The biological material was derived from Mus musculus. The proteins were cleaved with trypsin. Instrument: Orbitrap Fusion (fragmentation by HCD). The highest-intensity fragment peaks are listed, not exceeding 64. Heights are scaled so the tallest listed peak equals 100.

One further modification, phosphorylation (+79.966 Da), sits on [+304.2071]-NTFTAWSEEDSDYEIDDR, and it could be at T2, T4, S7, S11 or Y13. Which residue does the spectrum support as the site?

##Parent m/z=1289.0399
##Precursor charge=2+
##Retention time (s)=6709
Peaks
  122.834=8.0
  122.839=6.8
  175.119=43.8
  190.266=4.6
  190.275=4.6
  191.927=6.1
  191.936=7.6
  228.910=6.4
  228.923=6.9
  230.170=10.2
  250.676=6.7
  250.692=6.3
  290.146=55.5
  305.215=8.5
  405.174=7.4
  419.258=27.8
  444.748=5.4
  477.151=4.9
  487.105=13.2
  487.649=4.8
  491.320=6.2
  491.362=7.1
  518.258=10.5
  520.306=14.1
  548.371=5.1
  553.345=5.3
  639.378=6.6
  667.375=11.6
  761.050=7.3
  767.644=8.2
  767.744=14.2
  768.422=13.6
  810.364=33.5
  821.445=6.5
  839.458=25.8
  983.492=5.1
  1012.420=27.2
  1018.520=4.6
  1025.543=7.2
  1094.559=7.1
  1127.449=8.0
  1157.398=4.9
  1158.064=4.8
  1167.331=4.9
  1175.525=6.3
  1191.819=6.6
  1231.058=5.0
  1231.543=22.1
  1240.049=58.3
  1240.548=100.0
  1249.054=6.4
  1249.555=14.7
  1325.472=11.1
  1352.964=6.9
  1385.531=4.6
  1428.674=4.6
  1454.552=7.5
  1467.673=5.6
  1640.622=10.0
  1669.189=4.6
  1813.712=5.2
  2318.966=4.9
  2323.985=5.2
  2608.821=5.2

Localization to S7 is in line with b4 at 768.422, b5 at 839.458 and b6 at 1025.543; localization to T4 is not. The fragment evidence, y8 at 1012.420, y9 at 1127.449 and y11 at 1385.531, agrees with S7 but not with S11. The signal assigned to b2 at 520.306, b4 at 768.422 and b5 at 839.458 is compatible with S7 and not with T2. The position is S7, as in [+304.2071]-NTFTAWS[+79.9663]EEDSDYEIDDR.

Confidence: confident
Fragment assignments: p-H3PO4^2+i 1240.548; p-H3PO4^2 1240.049; y2 290.146; y1 175.119; y6 810.364; b1 419.258; y8 1012.420; b5 839.458; b2 520.306; b4 768.422; b3 667.375; y4 518.258; y13-H3PO4 1640.622; tag ion 305.215; y9 1127.449; y12-H3PO4 1454.552; y3 405.174; b6 1025.543; b7-H3PO4 1094.559; a3 639.378; b5-H2O 821.445; b10-H3PO4 1467.673; y11 1385.531